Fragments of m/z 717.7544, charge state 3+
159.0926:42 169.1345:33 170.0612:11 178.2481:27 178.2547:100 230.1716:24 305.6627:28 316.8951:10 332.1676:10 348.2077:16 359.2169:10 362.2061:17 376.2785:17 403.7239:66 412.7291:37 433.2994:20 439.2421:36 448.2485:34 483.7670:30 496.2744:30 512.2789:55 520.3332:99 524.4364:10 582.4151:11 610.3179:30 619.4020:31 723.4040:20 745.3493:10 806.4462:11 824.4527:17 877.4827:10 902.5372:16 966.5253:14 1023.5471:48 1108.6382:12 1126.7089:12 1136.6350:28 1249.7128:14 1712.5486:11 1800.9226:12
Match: (tmt)-EHNLTAAGLLWPVSGK(tmt) (99%)
Calculated mass: 2150.2254 Da; Mass error: +7.4 ppm; Backbone bonds with an ion: 14 of 15; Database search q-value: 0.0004; Source protein: Type I phosphodiesterase/nucleotide pyrophosphatase (Dhaf_4617, B8FXL7); Residues: 99-114; Species: Desulfitobacterium hafniense; Measured neutral mass: 2150.241 Da; Stretches of unproven order: W11-P12
Assignments:
m/z 376.2785: y1
m/z 433.2994: y2
m/z 520.3332: y3
m/z 619.4020: y4
m/z 902.5372: y6
m/z 359.2169: b1
m/z 496.2744: b2
m/z 610.3179: b3
m/z 305.6627: b3(2+)
m/z 723.4040: b4
m/z 362.2061: b4(2+)
m/z 824.4527: b5
m/z 412.7291: b5(2+)
m/z 448.2485: b6(2+)
m/z 966.5253: b7
m/z 483.7670: b7(2+)
m/z 1023.5471: b8
m/z 512.2789: b8(2+)
m/z 1136.6350: b9
m/z 1249.7128: b10
m/z 806.4462: b5-18
m/z 403.7239: b5-18(2+)
m/z 877.4827: b6-18
m/z 439.2421: b6-18(2+)
m/z 1108.6382: a9
m/z 159.0926: imm(W)
m/z 230.1716: whole tag

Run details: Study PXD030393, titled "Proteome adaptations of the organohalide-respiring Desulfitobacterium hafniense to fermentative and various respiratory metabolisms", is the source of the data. Sampled organism(s): Desulfitobacterium hafniense DCB-2. Sample details: strain: DCB-2; material: cells; extract: OFF-Gel peptide fraction; fraction: 09. The digesting enzyme was trypsin. Instrument: Orbitrap Fusion Lumos, HCD.